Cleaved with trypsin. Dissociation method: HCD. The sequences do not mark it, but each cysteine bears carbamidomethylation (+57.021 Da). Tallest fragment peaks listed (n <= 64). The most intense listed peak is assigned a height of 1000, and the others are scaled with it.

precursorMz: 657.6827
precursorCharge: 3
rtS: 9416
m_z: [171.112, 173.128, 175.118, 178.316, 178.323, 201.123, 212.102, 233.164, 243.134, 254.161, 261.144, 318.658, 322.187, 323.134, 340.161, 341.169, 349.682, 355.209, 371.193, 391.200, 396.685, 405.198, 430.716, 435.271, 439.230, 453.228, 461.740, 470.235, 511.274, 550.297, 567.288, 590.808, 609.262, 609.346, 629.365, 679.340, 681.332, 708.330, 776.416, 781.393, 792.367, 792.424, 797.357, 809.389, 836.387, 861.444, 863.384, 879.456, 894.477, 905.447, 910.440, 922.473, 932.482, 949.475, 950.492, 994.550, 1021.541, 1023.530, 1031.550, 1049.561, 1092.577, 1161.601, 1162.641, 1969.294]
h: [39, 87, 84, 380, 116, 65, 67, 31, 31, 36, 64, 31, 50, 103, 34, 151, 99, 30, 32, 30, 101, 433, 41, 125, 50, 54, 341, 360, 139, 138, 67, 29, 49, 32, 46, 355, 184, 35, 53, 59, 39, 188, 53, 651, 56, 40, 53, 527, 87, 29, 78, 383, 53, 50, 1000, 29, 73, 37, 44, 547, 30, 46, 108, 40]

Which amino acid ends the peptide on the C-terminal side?
Arginine, R.

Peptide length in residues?
17 amino acid residues.

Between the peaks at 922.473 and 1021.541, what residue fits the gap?
It works out to 99.068, which fits valine (V) (residue mass 99.068).

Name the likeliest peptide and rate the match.
RPTDPNQLVASLEDLFR (99%)

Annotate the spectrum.
y8 (950.492); b7 (809.389); y9 (1049.561); y7 (879.456); b7 2+ (405.198); b8 (922.473); b4 (470.235); y5 (679.340); b8 2+ (461.740); y6 (792.424); b6 (681.332); b6 2+ (341.169); b9 2+ (511.274); y4 (550.297); y3 (435.271); y10 (1162.641); b7-NH3 2+ (396.685); int(SL-CO) (173.128); a8 (894.477); y1 (175.118); b9 (1021.541); b5 (567.288); int(PN) (212.102); int(SL) (201.123); a7 (781.393); b8-NH3 2+ (453.228); y8-H2O (932.482); y2 (322.187); b11-H2O (1161.601); y9-H2O (1031.550); y7-H2O (861.444); int(VA) (171.112); b7-NH3 (792.367); b2 (254.161); int(PNQ) (340.161); int(LE) (243.134); b3 (355.209); b10 (1092.577); b8-NH3 (905.447)

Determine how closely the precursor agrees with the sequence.
The calculated m/z comes out at 657.6813, for an error of +2.1 ppm.

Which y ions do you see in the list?
y1, y2, y3, y4, y5, y6, y7, y8, y9 and y10.